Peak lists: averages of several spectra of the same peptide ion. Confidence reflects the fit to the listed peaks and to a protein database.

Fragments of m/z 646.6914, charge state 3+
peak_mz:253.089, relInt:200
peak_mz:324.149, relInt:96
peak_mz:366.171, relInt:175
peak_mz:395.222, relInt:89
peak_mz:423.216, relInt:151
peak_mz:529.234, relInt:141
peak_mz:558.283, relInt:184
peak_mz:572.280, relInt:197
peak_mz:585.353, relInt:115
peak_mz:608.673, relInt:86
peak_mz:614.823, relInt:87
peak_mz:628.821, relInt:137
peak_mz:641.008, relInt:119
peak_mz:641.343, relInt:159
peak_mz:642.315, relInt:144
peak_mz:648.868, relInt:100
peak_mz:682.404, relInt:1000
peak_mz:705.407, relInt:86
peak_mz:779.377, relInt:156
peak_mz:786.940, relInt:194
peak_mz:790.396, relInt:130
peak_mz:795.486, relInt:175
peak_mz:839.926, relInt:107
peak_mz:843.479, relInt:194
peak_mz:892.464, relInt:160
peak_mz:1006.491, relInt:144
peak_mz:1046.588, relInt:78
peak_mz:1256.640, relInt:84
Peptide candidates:
1) DHIYLHLNHLPPEVLK: 99%
Monoisotopic mass: 1937.0523 Da
Share of listed intensity explained: 90%
Bonds covered: 12 of 15
Ions assigned:
253.089: b2
324.149: int(PPE)
366.171: b3
423.216: int(PPEV)
529.234: b4
572.280: b9²⁺
585.353: y5
628.821: b10²⁺
641.008: precursor-NH3³⁺
641.343: precursor-NH3³⁺ iso1
642.315: b5
648.868: y11²⁺
682.404: y6
705.407: y12²⁺
779.377: b6
786.940: y13²⁺
790.396: b13²⁺
795.486: y7
839.926: b14²⁺
843.479: y14²⁺
892.464: b7
1006.491: b8
1046.588: y9
1256.640: b10

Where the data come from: Sample origin: Zea mays. Fragmentation: CID.